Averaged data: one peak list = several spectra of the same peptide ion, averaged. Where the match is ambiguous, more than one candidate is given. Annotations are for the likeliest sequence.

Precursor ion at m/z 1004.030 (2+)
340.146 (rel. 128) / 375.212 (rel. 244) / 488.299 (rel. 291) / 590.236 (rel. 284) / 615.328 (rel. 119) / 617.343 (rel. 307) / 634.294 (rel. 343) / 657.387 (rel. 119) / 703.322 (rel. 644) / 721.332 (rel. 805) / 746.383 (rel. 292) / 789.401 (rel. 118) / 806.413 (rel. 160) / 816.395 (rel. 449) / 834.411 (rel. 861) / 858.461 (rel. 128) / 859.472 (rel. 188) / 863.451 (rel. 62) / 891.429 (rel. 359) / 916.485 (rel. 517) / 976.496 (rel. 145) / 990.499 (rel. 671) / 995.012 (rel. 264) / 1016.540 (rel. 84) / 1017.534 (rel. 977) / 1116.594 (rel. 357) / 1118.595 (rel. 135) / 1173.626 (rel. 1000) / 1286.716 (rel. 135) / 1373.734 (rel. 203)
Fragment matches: 375.212 y3 +VEK, 488.299 y4 +L, 617.343 y5 +E, 746.383 y6 +E, 859.472 y7 +L, 916.485 y8 +G, 1017.534 y9 +T, 1116.594 y10 +V, 1173.626 y11 +G, 1286.716 y12 +L, 1373.734 y13 +S, 634.294 b5, 721.332 b6 +S, 834.411 b7 +L, 891.429 b8 +G, 990.499 b9 +V, 703.322 b6-H2O, 816.395 b7-H2O, 806.413 a7, 995.012 prec-H2O++
Top candidate: IIDYESLGVTGLEELVEK
Confidence: confident
PTMs: none
Elemental formula: C90H147N19O32
Order not shown by the fragments: I1-E5, V16-K18

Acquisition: Source species: Zea mays. How were the ions fragmented? By CID.